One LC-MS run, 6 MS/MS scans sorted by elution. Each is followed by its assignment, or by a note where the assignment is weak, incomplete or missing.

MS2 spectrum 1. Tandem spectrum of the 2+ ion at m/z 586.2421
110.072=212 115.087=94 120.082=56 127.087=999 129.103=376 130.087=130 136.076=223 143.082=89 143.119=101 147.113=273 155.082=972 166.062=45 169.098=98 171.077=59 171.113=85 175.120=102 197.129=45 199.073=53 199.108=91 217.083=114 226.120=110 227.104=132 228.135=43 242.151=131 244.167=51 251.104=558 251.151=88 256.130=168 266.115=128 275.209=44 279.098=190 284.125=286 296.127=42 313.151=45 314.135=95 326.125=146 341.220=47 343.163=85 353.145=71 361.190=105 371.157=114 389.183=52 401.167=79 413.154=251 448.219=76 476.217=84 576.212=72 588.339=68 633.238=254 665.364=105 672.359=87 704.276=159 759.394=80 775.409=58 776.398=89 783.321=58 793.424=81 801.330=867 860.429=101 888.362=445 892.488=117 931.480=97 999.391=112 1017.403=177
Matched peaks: no ion series assigned
Suggested sequence: none found
Measured neutral mass: 1170.470 Da

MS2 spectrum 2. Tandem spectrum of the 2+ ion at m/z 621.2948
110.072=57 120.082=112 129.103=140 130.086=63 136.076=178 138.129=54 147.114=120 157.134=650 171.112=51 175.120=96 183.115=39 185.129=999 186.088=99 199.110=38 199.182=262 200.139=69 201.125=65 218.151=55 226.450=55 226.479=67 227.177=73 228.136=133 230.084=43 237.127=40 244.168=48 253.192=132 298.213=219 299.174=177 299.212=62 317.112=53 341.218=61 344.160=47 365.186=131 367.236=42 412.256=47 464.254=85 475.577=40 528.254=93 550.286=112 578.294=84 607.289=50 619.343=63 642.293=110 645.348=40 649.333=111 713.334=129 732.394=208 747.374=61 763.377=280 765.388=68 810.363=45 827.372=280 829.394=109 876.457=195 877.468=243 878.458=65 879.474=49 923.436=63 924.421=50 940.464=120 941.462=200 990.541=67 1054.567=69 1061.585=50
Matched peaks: no ion series assigned
Suggested sequence: unidentified
Measured neutral mass: 1240.575 Da

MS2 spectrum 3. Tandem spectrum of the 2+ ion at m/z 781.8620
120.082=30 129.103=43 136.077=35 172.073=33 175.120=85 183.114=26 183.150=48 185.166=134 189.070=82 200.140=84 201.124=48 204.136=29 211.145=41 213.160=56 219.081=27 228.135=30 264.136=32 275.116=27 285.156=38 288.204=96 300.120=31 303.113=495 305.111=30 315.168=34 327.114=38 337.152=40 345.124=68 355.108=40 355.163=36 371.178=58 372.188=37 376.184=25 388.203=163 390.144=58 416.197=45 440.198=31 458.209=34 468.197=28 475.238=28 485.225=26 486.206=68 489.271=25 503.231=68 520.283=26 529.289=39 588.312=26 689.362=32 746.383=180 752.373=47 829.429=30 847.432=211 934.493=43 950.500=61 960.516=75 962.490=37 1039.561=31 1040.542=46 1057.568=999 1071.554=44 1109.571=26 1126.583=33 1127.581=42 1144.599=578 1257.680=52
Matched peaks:
120.08,immonium F
129.10,y1-H2O
136.08,immonium Y
204.14,y2
264.14,a2
376.18,y4
489.27,y5
Suggested sequence: QYTSTGSAFMIGDGK
Est. probability: 0.40
Other possibilities: SRARVSDGEEEDGR [0.10]; other [0.50]
Measured neutral mass: 1561.709 Da
Another precursor seems to contribute: MGNISPLTGTNGEIR (2+, m/z 780.40): y1 175.12, b2 189.07, y2 288.20, b3 303.11, b4 416.20, b5 503.23, y5 588.31, y6 689.36, y7 746.38, y8 847.43, y9 960.52, y10 1057.57, y11 1144.60, y12 1257.68

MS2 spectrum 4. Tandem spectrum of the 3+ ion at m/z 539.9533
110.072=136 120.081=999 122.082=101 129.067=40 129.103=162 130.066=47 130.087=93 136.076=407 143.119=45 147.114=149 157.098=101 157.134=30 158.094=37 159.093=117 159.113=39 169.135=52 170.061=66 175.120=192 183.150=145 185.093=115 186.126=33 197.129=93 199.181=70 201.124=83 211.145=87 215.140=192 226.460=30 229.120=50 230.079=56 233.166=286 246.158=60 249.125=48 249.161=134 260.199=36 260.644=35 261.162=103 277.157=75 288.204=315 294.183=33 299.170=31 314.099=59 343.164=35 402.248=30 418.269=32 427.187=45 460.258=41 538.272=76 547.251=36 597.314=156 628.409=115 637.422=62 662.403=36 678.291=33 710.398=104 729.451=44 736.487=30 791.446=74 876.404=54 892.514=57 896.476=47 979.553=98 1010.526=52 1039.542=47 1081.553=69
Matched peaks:
110.07,immonium H
120.08,immonium F
136.08,immonium Y
158.09,y1-NH3
159.09,immonium W
175.12,y1
201.12,internal DI-CO
229.12,internal DI
233.17,a2
249.16,internal LY-CO
261.16,b2
277.16,internal LY
288.20,y2
460.26,y4
597.31,y5
710.40,y6
896.48,y7
1010.53,y8
1081.55,y9
Suggested sequence: FLYLANWLHGDIR
Est. probability: 0.90
Modified residues: none
Backbone bonds with an ion: 9 of 12
Measured neutral mass: 1616.838 Da
Residues whose order the peaks leave open: F1-L2, Y3-L4, G10-D11

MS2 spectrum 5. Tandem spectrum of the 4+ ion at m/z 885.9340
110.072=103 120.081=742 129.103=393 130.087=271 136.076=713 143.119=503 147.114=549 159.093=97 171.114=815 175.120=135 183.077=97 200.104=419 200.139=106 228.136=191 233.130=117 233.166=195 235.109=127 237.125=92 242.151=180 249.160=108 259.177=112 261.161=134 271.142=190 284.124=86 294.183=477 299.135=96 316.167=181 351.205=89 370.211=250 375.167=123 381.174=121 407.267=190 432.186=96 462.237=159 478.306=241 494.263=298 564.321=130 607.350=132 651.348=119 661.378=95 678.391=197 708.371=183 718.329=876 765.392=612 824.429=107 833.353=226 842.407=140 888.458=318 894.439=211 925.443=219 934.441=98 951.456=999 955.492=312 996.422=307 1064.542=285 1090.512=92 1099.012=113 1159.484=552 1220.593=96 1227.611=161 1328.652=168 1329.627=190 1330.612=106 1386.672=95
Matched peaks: no ion series assigned
Suggested sequence: no reliable match
Measured neutral mass: 3539.707 Da

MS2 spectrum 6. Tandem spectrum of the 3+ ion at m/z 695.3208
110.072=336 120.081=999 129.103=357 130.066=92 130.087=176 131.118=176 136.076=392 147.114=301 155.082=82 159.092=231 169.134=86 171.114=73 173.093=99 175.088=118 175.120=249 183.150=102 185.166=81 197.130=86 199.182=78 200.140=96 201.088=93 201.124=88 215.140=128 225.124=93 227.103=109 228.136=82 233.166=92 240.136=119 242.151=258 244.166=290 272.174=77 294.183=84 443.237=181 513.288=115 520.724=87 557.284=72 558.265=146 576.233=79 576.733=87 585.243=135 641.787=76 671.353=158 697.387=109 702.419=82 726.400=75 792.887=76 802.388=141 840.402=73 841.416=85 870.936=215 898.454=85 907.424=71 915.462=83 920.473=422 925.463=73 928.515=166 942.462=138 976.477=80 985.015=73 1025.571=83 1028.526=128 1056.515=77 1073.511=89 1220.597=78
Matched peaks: no ion series assigned
Suggested sequence: no confident match
Measured neutral mass: 2082.941 Da

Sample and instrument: Proteolysis: trypsin. Fragmentation method: HCD.